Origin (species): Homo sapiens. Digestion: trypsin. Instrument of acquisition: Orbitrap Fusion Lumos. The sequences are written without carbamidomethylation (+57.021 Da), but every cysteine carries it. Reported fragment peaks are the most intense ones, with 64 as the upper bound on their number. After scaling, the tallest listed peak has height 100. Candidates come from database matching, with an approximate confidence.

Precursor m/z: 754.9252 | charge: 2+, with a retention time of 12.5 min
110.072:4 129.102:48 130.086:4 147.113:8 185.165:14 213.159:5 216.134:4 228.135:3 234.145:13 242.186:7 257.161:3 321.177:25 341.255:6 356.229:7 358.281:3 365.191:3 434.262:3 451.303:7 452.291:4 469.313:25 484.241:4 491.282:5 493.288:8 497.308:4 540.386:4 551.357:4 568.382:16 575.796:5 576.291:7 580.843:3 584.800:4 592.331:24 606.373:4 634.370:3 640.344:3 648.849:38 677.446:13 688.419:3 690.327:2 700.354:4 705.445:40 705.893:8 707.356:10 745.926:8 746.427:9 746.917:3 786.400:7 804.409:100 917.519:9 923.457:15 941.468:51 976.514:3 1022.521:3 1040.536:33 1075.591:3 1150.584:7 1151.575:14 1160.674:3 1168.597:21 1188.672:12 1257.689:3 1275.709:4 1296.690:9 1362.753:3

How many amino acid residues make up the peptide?
It contains 14 residues.

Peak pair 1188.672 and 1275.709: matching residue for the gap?
A difference of 87.037 is observed; it matches serine (S), residue mass 87.032.

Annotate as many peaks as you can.
147.11: y1+
234.15: y2+
321.18: y3+
434.26: y4+
491.28: y5+
592.33: y6+
707.36: y7+
804.41: y8+
941.47: y9+
1040.54: y10+
1168.60: y11+
584.80: y11++
1296.69: y12+
648.85: y12++
213.16: b2+
341.26: b3+
469.31: b4+
568.38: b5+
705.45: b6+
917.52: b8+
1075.59: b10+
1188.67: b11+
1275.71: b12+
129.10: y1-H2O+
130.09: y1-NH3+
216.13: y2-H2O+
690.33: y7-NH3+
786.40: y8-H2O+
923.46: y9-H2O+
1022.52: y10-H2O+
1150.58: y11-H2O+
1151.58: y11-NH3+
575.80: y11-H2O++
576.29: y11-NH3++
451.30: b4-H2O+
452.29: b4-NH3+
551.36: b5-NH3+
688.42: b6-NH3+
1257.69: b12-H2O+
185.17: a2+
540.39: a5+
677.45: a6+
1160.67: a11+
745.93: precursor-H2O++
228.14: int(QV)
242.19: int(LK)
257.16: int(KQ)
356.23: int(KQV)
365.19: int(QVH)
484.24: int(PDTGI)
493.29: int(KQVH)
110.07: imm(H)
746.43: precursor-H2O++ M+1

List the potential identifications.
VLKQVHPDTGISSK, probability 0.99

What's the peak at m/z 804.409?
The signal at m/z 804.409 corresponds to y8+, namely the last 8 residues (PDTGISSK), charge 1+.